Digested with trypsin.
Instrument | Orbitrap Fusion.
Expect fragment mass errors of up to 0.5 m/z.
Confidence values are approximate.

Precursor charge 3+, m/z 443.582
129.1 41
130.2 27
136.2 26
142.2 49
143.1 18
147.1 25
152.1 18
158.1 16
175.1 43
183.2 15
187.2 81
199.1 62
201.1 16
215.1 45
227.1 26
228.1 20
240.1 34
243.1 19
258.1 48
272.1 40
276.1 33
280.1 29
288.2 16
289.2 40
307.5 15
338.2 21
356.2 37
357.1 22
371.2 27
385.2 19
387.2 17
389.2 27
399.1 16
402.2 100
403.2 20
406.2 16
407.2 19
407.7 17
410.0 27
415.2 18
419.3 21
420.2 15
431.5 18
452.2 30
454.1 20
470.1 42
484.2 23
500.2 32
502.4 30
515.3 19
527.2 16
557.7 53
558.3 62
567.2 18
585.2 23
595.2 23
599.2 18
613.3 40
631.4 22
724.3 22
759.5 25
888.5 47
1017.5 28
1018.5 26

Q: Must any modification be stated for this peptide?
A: Nope.

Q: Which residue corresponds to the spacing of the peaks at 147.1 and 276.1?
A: Gap 129.0: glutamate (E), residue mass 129.0.

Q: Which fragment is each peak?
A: a2 at 187.2, y9 2+ at 558.3, y7 at 888.5, b2 at 215.1, y1-H2O at 129.1, y2 at 276.1, y4 at 502.4, y8 at 1017.5, y3 at 389.2, y1 at 147.1, y6 at 759.5, y5 at 631.4, b9 2+ at 527.2

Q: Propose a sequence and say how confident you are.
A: ITPEEKELLEK
Estimated probability: 99%
Alternatives: none found

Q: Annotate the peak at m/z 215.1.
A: m/z 215.1 is due to b2, that is, the first 2 residues (IT), charge 1+.

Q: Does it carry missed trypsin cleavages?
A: missed=1; after K6.

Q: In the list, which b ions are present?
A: b2 and b9.